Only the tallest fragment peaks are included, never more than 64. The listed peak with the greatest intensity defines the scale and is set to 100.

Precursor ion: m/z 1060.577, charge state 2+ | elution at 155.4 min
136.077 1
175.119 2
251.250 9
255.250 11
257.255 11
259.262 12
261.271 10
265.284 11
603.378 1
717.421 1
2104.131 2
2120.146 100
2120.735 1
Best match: [+304.2071]-AGGLNPNFEVGDIMLIR [60%]
Measured neutral mass: 2119.139 Da
Identified fragments: 175.119: y1, 603.378: b4, 717.421: b5, 2120.146: p

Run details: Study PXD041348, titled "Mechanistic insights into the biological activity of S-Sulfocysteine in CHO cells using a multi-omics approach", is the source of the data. The sample material stems from Cricetulus griseus. Sample conditions: run type: fraction series; strain: CHO-K1 GS; material: cells; extract: tryptic peptides, high pH reversed-phase fraction; fraction: fraction 3. The digest was prepared with trypsin. MS/MS acquired on timsTOF Pro.